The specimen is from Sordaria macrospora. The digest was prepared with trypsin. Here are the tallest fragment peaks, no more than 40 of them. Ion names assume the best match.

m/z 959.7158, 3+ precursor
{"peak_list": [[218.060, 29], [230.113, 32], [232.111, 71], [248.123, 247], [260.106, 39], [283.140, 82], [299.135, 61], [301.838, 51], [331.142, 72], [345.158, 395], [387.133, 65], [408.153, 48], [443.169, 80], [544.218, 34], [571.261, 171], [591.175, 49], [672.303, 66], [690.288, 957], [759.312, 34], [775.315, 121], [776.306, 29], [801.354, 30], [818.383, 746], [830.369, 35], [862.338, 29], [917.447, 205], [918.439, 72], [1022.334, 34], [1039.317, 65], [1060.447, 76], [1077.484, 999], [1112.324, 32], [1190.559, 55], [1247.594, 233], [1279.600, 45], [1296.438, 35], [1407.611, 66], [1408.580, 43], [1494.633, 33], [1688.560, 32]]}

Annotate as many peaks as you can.
248.12	y2
408.15	y3
690.29	y7
818.38	y8
917.45	y9
1077.48	y10
1190.56	y11
1247.59	y12
1407.61	y13
1494.63	y14
345.16	b3
571.26	b5
775.32	b7
862.34	b8
1296.44	b11
230.11	y2-H2O
801.35	y8-NH3
1060.45	y10-NH3
218.06	internal-C[Carbamidomethyl]G
232.11	internal-C[Carbamidomethyl]V-CO
260.11	internal-C[Carbamidomethyl]V
283.14	internal-PGGA
331.14	internal-C[Carbamidomethyl]GI
387.13	internal-C[Carbamidomethyl]PE
443.17	internal-PGGAC[Carbamidomethyl]
544.22	internal-PGGAC[Carbamidomethyl]T

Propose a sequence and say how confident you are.
1. AIC[Carbamidomethyl]PEGM[Oxidation]SC[Carbamidomethyl]C[Carbamidomethyl]NSSC[Carbamidomethyl]GIC[Carbamidomethyl]VKPGGAC[Carbamidomethyl]TQ (prob. 0.99)

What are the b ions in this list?
b3, b5, b7, b8 and b11.

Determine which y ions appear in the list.
y2, y3, y7, y8, y9, y10, y11, y12, y13 and y14.